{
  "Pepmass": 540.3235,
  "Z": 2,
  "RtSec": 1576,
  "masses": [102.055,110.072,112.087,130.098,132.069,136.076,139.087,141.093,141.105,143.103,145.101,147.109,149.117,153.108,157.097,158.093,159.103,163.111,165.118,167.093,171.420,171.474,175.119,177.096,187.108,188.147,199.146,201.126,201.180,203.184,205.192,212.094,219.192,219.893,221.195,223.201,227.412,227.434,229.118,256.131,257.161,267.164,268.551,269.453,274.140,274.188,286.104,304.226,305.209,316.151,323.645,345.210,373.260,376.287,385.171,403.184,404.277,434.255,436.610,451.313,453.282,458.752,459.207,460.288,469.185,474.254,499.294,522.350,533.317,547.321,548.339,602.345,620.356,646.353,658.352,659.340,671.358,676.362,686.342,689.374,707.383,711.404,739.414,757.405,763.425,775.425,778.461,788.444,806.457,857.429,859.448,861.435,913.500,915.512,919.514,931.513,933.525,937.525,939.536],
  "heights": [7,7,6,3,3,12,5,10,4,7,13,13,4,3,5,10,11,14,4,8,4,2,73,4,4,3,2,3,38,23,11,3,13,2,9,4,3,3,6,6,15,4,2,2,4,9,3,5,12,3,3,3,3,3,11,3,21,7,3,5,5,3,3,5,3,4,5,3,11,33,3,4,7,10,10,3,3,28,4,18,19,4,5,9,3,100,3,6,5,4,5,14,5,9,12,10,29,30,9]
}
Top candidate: (itraq8)-VESSVVR
Certainty: 99%
Modified residues: an iTRAQ 8-plex tag on the N-terminus
Calculated monoisotopic mass: 1078.6289 Da
Precursor mass error: +3.3 ppm
Bond coverage: 6 of 6
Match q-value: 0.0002
Peak labels: 102.055 is imm. E; 112.087 is imm. R-NH3; 158.093 is y1-NH3; 175.119 is y1; 256.131 is internal-SSV-H2O; 257.161 is y2-NH3; 274.140 is internal-SSV; 274.188 is y2; 373.260 is y3; 376.287 is a1; 403.184 is internal-ESSV; 404.277 is b1; 460.288 is y4; 547.321 is y5; 602.345 is b3-H2O; 620.356 is b3; 658.352 is y6-H2O; 659.340 is y6-NH3; 676.362 is y6; 689.374 is b4-H2O; 707.383 is b4; 778.461 is a5; 788.444 is b5-H2O; 806.457 is b5

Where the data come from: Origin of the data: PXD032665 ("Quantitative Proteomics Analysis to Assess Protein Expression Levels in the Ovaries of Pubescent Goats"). The sample is from Capra hircus. Recorded for this sample: strain: Anhui white goat; material: ovary; itraq mix: prepubertal and pubertal ovaries. The protease here was trypsin. Instrument: Q Exactive HF.